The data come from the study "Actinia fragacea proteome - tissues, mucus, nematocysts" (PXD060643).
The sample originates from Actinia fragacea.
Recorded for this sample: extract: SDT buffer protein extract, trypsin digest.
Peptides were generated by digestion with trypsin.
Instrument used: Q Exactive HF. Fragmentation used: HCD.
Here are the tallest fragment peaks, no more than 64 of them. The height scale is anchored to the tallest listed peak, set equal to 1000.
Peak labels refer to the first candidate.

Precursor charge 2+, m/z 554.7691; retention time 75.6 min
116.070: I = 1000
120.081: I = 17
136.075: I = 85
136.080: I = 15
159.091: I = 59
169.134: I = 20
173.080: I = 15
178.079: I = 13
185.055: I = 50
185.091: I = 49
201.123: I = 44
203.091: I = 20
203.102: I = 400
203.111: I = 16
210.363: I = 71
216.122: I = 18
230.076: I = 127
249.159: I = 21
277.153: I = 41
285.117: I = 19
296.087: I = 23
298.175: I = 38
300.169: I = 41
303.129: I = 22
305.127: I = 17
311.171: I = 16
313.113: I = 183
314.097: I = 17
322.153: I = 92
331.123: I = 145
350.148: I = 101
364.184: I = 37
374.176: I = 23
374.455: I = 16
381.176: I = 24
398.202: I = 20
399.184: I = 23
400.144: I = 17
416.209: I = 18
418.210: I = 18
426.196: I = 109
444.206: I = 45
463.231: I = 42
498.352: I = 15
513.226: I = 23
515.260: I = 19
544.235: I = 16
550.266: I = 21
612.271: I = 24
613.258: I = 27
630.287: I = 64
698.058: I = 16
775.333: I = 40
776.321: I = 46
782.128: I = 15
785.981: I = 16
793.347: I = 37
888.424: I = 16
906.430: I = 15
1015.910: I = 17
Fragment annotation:
- y1, 116.070
- imm. Y, 136.075
- imm. W, 159.091
- y2-H2O, 185.091
- int LS, 201.123
- y2, 203.102
- b2, 230.076
- int YL-CO, 249.159
- int YL, 277.153
- y3-H2O, 298.175
- int IW, 300.169
- a3, 303.129
- b3-H2O, 313.113
- b3-NH3, 314.097
- int WY-CO, 322.153
- b3, 331.123
- int WY, 350.148
- int YLS, 364.184
- a4, 416.209
- b4-H2O, 426.196
- b4, 444.206
- int IWY, 463.231
- int NTIW, 515.260
- int WYLS, 550.266
- b5-H2O, 612.271
- b5-NH3, 613.258
- b5, 630.287
- b6-H2O, 775.333
- b6-NH3, 776.321
- b6, 793.347
- b7-H2O, 888.424
- b7, 906.430
Leading candidate: DNTIWYLSP - high
Modified residues: none; Calculated monoisotopic mass: 1107.5237 Da; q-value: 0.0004; Peptide ends: one end was not made by the enzyme